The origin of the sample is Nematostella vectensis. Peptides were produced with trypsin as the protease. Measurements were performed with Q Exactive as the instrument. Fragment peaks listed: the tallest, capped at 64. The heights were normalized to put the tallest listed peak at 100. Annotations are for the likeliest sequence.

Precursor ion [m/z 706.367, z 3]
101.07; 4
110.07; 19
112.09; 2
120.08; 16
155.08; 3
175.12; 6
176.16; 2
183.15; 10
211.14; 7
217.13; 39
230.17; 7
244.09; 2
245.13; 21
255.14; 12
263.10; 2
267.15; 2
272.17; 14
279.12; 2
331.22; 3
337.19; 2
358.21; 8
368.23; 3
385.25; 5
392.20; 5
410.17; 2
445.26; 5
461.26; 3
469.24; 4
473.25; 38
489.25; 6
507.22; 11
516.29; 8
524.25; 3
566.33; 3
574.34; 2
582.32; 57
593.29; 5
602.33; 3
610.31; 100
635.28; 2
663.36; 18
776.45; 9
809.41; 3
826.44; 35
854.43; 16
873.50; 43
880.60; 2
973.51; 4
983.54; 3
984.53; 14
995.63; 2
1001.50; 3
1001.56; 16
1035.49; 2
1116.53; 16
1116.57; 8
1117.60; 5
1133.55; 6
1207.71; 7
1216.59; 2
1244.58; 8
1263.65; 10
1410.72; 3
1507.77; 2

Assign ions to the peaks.
101.07 = imm. Q, 110.07 = imm. H, 112.09 = imm. R-NH3, 120.08 = imm. F, 175.12 = y1, 183.15 = internal PL-CO, 211.14 = internal PL, 217.13 = internal PF-CO, 230.17 = intact tag, 244.09 = internal DQ, 245.13 = internal PF, 255.14 = y2-NH3, 263.10 = internal FD, 272.17 = y2, 279.12 = internal FM, 331.22 = a1, 358.21 = internal PLF, 368.23 = y3-NH3, 385.25 = y3, 392.20 = internal PFF, 410.17 = internal FFD, 445.26 = a2, 473.25 = b2, 489.25 = internal PLFM, 507.22 = internal PFFD, 516.29 = y4, 582.32 = a3, 593.29 = b3-NH3, 602.33 = internal PLFML, 610.31 = b3, 635.28 = internal PFFDQ, 663.36 = y5, 776.45 = y6, 826.44 = a5, 854.43 = b5, 873.50 = y7, 973.51 = a6, 984.53 = y8-NH3, 1001.50 = b6, 1001.56 = y8, 1116.53 = b7, 1116.57 = y9, 1216.59 = a8, 1244.58 = b8, 1263.65 = y10, 1410.72 = y11, 1507.77 = y12

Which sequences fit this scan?
[TMT6plex]-ENHPFFDQPLFMLPR, probability 99%

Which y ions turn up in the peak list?
y1, y2, y3, y4, y5, y6, y7, y8, y9, y10, y11 and y12.

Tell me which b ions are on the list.
b2, b3, b5, b6, b7 and b8.

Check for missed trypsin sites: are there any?
Zero.